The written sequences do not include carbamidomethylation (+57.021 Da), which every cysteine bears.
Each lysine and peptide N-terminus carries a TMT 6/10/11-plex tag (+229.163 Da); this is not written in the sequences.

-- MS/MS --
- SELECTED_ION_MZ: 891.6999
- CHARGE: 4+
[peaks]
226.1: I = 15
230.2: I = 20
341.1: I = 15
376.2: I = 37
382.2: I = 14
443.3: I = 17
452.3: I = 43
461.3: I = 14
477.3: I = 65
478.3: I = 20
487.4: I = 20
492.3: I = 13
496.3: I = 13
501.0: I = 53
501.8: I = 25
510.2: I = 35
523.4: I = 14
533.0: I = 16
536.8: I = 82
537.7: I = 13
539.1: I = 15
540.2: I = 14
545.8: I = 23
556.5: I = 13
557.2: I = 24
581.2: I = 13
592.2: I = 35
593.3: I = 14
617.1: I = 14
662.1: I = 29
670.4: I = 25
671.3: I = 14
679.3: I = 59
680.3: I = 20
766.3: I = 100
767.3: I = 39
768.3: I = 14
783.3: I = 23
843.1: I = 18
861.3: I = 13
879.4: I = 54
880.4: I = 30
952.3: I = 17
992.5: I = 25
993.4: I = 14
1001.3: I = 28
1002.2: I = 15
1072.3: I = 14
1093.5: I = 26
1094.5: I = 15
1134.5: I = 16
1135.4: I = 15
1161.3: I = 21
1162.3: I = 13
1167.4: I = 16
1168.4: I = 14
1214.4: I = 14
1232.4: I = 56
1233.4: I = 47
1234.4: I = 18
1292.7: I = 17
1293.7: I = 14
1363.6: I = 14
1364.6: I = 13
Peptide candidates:
* SM(ox)S(ph)ETGTAAAPGVSSELLSVAAQTLLSSDTK, 0.45
* S(ph)M(ox)SETGTAAAPGVSSELLSVAAQTLLSSDTK, 0.30
* SM(ox)SET(ph)GTAAAPGVSSELLSVAAQTLLSSDTK, 0.20
The peaks do not settle the modification site.
Protein: Protein capicua homolog (CIC, Q96RK0); Position in protein: 1208-1238; Protein's organism: Homo sapiens
Fragment ions for the first candidate: {"y1": 376.2, "y2": 477.3, "y2 isotope": 478.3, "b7++": 510.2, "y3": 592.2, "y3 isotope": 593.3, "b4-H3PO4": 662.1, "y4": 679.3, "y4 isotope": 680.3, "y5": 766.3, "y5 isotope": 767.3, "b5-H2O": 843.1, "b5": 861.3, "y6": 879.4, "y6 isotope": 880.4, "y7": 992.5, "y7 isotope": 993.4, "b7-H2O": 1001.3, "b7-H2O isotope": 1002.2, "b8-H2O": 1072.3, "y8": 1093.5, "y8 isotope": 1094.5, "b10-H3PO4": 1134.5, "b9": 1161.3, "b9 isotope": 1162.3, "b10-H2O": 1214.4, "b10": 1232.4, "b10 isotope": 1233.4, "y10": 1292.7, "y10 isotope": 1293.7, "y11": 1363.6, "y11 isotope": 1364.6}

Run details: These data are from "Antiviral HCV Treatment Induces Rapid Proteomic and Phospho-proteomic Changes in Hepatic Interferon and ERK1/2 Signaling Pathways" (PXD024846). The biological material was derived from Homo sapiens. Experimental condition: material: liver biopsy; clinical group: chronic hepatitis C virus infection; treatment: before and after direct-acting antiviral therapy mixed in TMT plex. Tandem mass spectra were obtained on Orbitrap Fusion. Low-resolution MS/MS; allow 0.5 m/z on fragment masses.